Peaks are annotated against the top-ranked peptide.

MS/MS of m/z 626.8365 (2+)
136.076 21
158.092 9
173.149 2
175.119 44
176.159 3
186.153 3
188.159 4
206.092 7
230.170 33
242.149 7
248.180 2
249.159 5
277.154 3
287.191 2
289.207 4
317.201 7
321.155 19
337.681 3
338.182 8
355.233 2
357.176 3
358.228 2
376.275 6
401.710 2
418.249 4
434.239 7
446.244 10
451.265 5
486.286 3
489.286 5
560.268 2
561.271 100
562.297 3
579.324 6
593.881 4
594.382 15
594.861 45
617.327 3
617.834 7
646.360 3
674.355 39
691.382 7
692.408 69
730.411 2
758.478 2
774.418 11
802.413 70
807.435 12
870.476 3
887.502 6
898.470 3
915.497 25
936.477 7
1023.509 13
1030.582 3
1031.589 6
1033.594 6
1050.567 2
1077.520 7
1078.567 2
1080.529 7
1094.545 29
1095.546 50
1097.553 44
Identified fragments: 175.119 (y1) | 338.182 (y2) | 451.265 (y3) | 579.324 (y4) | 692.408 (y5) | 807.435 (y6) | 936.477 (y7) | 317.201 (b1) | 446.244 (b2) | 561.271 (b3) | 674.355 (b4) | 802.413 (b5) | 915.497 (b6) | 1078.567 (b7) | 158.092 (y1-NH3) | 321.155 (y2-NH3) | 434.239 (y3-NH3) | 562.297 (y4-NH3) | 898.470 (b6-NH3) | 289.207 (a1) | 418.249 (a2) | 646.360 (a4) | 774.418 (a5) | 887.502 (a6) | 1050.567 (a7) | 617.834 (prec-H2O(2+)) | 242.149 (int IQ) | 249.159 (int LY-CO) | 277.154 (int LY) | 355.233 (int IQL) | 357.176 (int DIQ) | 136.076 (imm(Y)) | 230.170 (intact tag)
Putative IDs:
  (tmt)-SEDIQLYR (confident, 99%)
Chemical formula: C52[13C]4H90N13[15N]O18
Precursor error: -6.2 ppm
Matched intensity: 65%
Source protein: Proteasome assembly chaperone 1 (PSMG1, Q9VNI4)
Organism: Drosophila melanogaster
Observed mass: 1251.658 Da
Residues the ladder does not order: none

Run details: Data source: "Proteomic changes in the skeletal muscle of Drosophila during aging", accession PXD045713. In terms of species, the sample is from Drosophila melanogaster. The sample: run type: fraction series; strain: w1118; material: thorax (skeletal muscle), male; mixed conditions: age 1 week and 8 weeks; fraction: 5. The peptides result from digestion with trypsin. Tandem mass spectra were obtained on Orbitrap Fusion by means of HCD fragmentation.